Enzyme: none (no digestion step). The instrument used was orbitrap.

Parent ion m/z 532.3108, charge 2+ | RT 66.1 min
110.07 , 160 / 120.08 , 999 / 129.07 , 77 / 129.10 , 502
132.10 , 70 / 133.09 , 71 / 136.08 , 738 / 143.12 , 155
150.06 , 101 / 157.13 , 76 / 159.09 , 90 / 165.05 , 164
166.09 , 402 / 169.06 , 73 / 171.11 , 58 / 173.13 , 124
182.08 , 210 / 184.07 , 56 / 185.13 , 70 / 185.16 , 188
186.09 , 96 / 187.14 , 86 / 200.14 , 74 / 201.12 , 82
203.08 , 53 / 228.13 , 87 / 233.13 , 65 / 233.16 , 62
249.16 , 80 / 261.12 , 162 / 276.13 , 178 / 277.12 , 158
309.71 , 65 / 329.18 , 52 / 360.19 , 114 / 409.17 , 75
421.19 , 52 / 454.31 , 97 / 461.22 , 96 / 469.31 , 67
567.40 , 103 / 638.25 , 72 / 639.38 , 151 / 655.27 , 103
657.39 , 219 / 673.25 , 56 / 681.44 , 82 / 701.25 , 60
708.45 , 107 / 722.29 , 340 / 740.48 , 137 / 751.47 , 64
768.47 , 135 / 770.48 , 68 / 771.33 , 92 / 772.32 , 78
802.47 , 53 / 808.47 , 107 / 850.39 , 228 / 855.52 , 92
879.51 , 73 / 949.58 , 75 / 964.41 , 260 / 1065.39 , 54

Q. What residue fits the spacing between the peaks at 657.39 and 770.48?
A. A gap of 113.09 fits leucine or isoleucine (L/I), residue mass 113.08.

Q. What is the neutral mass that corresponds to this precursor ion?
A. 1062.607 Da, which is the difference m/z − 1.00728 multiplied by 2.

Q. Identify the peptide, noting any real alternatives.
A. KLNITSLQF (prob. 0.99)

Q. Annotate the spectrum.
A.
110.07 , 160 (?) / 120.08 , 999 (F immonium) / 129.07 , 77 (?) / 129.10 , 502 (?)
132.10 , 70 (?) / 133.09 , 71 (?) / 136.08 , 738 (?) / 143.12 , 155 (?)
150.06 , 101 (?) / 157.13 , 76 (?) / 159.09 , 90 (?) / 165.05 , 164 (?)
166.09 , 402 (y1) / 169.06 , 73 (?) / 171.11 , 58 (?) / 173.13 , 124 (?)
182.08 , 210 (?) / 184.07 , 56 (?) / 185.13 , 70 (?) / 185.16 , 188 (?)
186.09 , 96 (?) / 187.14 , 86 (?) / 200.14 , 74 (?) / 201.12 , 82 (?)
203.08 , 53 (?) / 228.13 , 87 (?) / 233.13 , 65 (?) / 233.16 , 62 (?)
249.16 , 80 (?) / 261.12 , 162 (?) / 276.13 , 178 (y2-H2O) / 277.12 , 158 (y2-NH3)
309.71 , 65 (?) / 329.18 , 52 (NIT internal) / 360.19 , 114 (?) / 409.17 , 75 (?)
421.19 , 52 (?) / 454.31 , 97 (?) / 461.22 , 96 (?) / 469.31 , 67 (b4)
567.40 , 103 (?) / 638.25 , 72 (?) / 639.38 , 151 (b6-H2O) / 655.27 , 103 (?)
657.39 , 219 (b6) / 673.25 , 56 (?) / 681.44 , 82 (?) / 701.25 , 60 (?)
708.45 , 107 (?) / 722.29 , 340 (?) / 740.48 , 137 (?) / 751.47 , 64 (?)
768.47 , 135 (?) / 770.48 , 68 (b7) / 771.33 , 92 (?) / 772.32 , 78 (?)
802.47 , 53 (?) / 808.47 , 107 (?) / 850.39 , 228 (?) / 855.52 , 92 (?)
879.51 , 73 (?) / 949.58 , 75 (?) / 964.41 , 260 (?) / 1065.39 , 54 (?)

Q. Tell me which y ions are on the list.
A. y1.

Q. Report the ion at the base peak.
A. m/z 120.08 represents F immonium, namely the immonium ion of phenylalanine.

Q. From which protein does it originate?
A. DNA-directed RNA polymerase I subunit RPA43 (POLR1F, Q3B726), residues 197 to 205.